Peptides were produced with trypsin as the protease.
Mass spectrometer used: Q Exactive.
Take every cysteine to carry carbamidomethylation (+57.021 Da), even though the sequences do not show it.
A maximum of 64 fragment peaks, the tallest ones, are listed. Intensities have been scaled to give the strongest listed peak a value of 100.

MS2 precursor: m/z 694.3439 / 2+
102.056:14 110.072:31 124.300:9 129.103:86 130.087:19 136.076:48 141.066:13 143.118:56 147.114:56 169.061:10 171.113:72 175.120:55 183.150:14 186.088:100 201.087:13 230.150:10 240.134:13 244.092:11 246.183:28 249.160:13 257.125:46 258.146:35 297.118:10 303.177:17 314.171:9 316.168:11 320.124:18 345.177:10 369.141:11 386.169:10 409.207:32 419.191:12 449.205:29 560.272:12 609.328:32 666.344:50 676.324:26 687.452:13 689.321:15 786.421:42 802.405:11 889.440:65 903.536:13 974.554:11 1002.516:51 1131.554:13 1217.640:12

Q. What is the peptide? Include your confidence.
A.
#1 ANAELSLEQEQR, high, 99%

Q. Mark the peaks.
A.
102.056  Imm-E
169.061  b2-NH3
175.120  y1
186.088  b2
257.125  b3
303.177  y2
314.171  int. AEL
369.141  b4-NH3
386.169  b4
560.272  y4
689.321  y5
802.405  y6
889.440  y7
1002.516  y8
1131.554  y9